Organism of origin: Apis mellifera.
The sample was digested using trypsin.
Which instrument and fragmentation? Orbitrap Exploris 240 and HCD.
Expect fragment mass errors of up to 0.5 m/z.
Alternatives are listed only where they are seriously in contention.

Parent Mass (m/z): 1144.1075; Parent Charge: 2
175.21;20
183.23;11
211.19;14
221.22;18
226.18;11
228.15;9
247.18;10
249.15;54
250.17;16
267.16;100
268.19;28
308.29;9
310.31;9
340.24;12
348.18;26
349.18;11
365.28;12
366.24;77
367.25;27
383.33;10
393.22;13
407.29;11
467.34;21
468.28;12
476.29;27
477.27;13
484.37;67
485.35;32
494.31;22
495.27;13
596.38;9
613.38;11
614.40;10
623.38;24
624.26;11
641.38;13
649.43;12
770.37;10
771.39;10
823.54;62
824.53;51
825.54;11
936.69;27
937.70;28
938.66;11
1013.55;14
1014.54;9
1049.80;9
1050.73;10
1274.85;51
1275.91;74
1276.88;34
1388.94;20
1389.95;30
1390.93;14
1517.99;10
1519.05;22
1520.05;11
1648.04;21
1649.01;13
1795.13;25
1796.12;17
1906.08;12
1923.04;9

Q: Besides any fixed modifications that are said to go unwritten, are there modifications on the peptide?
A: No.

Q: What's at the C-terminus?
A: Arginine, R.

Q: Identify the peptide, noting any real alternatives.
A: {"EHVQFEENPQILPLEPLVR": "near certain, 99%"}

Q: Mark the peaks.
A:
175.21,y1
249.15,b2-H2O
267.16,b2
348.18,b3-H2O
366.24,b3
367.25,b3 isotope
467.34,y4-NH3
476.29,b4-H2O
484.37,y4
494.31,b4
596.38,y5-NH3
613.38,y5
623.38,b5-H2O
641.38,b5
770.37,b6
823.54,y7
936.69,y8
1013.55,b8
1014.54,b8 isotope
1049.80,y9
1274.85,y11
1388.94,y12
1517.99,y13

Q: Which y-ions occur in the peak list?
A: y1, y4, y5, y7, y8, y9, y11, y12 and y13.

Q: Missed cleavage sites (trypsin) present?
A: Missed cleavages: none.